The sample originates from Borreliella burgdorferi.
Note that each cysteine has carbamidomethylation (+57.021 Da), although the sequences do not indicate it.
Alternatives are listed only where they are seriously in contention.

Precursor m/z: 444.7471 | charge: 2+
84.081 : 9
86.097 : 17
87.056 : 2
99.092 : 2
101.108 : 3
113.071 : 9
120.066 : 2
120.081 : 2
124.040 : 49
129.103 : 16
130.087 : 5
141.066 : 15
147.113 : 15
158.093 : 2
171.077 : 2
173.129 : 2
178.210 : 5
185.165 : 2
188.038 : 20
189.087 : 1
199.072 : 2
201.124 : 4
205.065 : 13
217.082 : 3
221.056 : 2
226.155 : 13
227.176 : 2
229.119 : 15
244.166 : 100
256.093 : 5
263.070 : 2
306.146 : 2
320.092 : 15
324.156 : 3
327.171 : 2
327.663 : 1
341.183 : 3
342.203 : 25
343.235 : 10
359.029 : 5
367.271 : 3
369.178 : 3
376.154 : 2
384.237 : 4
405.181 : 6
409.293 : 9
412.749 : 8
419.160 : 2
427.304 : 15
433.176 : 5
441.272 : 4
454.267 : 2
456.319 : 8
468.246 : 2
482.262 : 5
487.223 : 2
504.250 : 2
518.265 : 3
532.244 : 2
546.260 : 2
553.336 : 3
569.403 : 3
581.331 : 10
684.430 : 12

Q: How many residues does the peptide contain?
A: The peptide has 8 residues.

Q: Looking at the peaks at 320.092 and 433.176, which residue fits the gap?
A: The interval measures 113.084 and matches leucine or isoleucine (L/I), residue mass 113.084.

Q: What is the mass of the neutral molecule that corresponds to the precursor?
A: M = (m/z − 1.00728) × 2 = 887.480 Da.

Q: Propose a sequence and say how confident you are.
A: GM[+15.9949]DILVPK
Reliability: 99%
Alternatives: -

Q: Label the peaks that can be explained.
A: 244.17 [y2] | 342.20 [int(DIL)] | 86.10 [imm L/I] | 129.10 [y1-H2O] | 320.09 [b3] | 141.07 [b2-CH4SO] | 147.11 [y1] | 226.16 [y2-H2O] | 205.07 [b2] | 684.43 [y6] | 581.33 [b6-CH4SO] | 343.24 [y3] | 84.08 [imm K-NH3] | 456.32 [y4] | 412.75 [precursor-CH4SO^2] | 405.18 [a4] | 482.26 [b5-CH4SO] | 256.09 [b3-CH4SO] | 433.18 [b4] | 130.09 [y1-NH3] | 441.27 [int(DILV)] | 569.40 [y5] | 369.18 [b4-CH4SO] | 101.11 [imm K] | 518.27 [a5] | 546.26 [b5] | 376.15 [int(M[+15.9949]DI)]

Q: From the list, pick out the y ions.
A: y1, y2, y3, y4, y5 and y6.

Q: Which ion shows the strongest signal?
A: You are looking at y2 at m/z 244.166, which corresponds to the last 2 residues (PK), charge 1+.